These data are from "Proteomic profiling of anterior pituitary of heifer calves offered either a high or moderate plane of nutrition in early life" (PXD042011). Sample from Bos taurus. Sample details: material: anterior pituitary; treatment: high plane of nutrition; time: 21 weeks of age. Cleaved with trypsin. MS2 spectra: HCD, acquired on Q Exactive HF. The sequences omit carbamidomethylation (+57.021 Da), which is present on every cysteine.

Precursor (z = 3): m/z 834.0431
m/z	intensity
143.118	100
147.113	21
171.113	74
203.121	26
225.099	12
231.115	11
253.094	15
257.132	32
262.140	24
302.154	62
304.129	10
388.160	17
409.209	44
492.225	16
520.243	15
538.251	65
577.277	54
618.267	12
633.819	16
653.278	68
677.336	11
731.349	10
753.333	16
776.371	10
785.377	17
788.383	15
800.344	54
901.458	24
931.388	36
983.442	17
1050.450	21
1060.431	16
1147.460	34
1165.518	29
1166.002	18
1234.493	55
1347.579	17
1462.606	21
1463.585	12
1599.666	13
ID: AVMVSHYIHDLSSEMFN(+0.98)EFDK
Conf.: high, 99%
Modified residues: deamidation on N17
Calculated monoisotopic mass: 2499.1086 Da
Explained intensity: 88%
Backbone bonds with an ion: 17 of 20
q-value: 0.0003
Observed mass: 2499.107 Da
Peak identities: 143.118 a2+ | 147.113 y1+ | 171.113 b2+ | 203.121 internal VM-CO | 225.099 internal SH | 231.115 internal VM | 253.094 internal HD | 262.140 y2+ | 302.154 b3+ | 388.160 internal SHY | 409.209 y3+ | 520.243 y4-H2O+ | 538.251 y4+ | 577.277 b10++ | 633.819 b11++ | 653.278 y5+ | 677.336 b12++ | 776.371 b14-H2O++ | 785.377 b14++ | 788.383 b7+ | 800.344 y6+ | 901.458 b8+ | 931.388 y7+ | 1050.450 y17++ | 1060.431 y8+ | 1147.460 y9+ | 1165.518 y19++ | 1234.493 y10+ | 1347.579 y11+ | 1462.606 y12+ | 1599.666 y13+